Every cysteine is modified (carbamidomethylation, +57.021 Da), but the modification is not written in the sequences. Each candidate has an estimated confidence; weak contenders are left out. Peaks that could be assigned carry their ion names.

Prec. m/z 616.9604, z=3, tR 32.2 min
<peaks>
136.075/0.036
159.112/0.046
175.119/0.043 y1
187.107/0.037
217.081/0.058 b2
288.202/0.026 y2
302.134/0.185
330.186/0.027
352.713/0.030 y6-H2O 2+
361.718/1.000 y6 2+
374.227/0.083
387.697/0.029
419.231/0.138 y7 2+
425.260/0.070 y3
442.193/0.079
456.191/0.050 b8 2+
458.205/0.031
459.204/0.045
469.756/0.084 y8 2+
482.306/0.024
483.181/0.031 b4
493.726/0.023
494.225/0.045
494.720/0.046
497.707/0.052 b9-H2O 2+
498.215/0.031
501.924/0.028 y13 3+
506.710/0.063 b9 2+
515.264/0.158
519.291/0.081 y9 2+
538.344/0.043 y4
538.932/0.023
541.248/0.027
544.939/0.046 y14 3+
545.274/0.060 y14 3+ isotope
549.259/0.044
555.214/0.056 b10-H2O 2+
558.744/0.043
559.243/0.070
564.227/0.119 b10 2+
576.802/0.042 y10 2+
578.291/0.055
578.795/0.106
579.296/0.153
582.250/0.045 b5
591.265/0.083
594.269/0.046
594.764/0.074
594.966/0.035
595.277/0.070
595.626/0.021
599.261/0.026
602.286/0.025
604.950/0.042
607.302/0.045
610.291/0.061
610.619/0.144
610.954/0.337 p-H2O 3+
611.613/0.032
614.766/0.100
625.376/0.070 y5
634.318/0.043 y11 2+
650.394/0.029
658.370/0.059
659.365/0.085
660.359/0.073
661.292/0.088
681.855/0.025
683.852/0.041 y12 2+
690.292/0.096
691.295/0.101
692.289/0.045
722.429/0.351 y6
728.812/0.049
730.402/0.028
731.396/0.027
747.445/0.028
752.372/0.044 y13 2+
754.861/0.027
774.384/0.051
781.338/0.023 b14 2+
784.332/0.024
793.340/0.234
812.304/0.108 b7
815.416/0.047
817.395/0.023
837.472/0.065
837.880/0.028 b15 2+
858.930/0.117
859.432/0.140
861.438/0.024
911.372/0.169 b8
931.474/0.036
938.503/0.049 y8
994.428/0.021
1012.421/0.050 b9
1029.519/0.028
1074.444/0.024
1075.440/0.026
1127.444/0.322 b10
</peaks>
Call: SEEHVDDVTDPSIHLR (firm)
Mods: none
Chemical formula: C77H121N23O30
Precursor mass error: -3.0 ppm
Precursor neutral mass: 1847.859 Da

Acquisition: Sample conditions: run type: standard. Peptide fragmentation: HCD. Source: synthetic peptides.